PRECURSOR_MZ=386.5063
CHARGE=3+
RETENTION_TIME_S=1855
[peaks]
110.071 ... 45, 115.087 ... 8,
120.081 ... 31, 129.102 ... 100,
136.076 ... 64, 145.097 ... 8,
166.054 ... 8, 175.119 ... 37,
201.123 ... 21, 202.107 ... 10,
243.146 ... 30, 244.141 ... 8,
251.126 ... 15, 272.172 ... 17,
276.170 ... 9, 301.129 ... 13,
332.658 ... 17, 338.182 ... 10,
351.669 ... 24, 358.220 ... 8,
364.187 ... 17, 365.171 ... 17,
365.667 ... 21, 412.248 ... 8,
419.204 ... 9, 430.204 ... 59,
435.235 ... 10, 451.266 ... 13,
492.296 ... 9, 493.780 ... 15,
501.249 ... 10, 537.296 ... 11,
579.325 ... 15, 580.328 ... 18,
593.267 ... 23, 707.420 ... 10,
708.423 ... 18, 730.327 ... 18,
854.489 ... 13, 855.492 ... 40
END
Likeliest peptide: SRADYHYVM[+15.9949]
How sure: secure
Theoretical neutral mass: 1156.4971 Da | Backbone bonds with an ion: 5 of 8 | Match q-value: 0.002 | Protein match: Protein prune homolog 2 (PRUNE2, Q8WUY3) | Position in protein: 2931-2939 | Precursor neutral mass: 1156.497 Da | Order not fixed by the main ion series: S1-R2, A3-D4, Y7-V8
Labelled peaks:
  110.071 Imm-H
  136.076 Imm-Y
  166.054 y_1
  201.123 y_2-CH4SO
  244.141 b_2
  364.187 y_3-CH4SO
  365.171 parent-CH4SO³⁺
  365.667 b_6²⁺
  430.204 b_4
  501.249 y_4-CH4SO
  593.267 b_5
  730.327 b_6
Likely interfering peptide: ATKFKQLYR [z=3] - y_1 175.119, y_2 338.182, y_3 451.266, y_4 579.325, y_5 707.420, y_6 854.489

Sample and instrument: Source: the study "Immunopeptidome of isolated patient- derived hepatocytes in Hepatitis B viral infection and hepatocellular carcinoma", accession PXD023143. Derived from Homo sapiens. Sample conditions: extract: HLA-I bound peptides (immunoprecipitation). The peptides went into the measurement without being digested by a protease. Spectra from Orbitrap Fusion Lumos, fragmentation method HCD.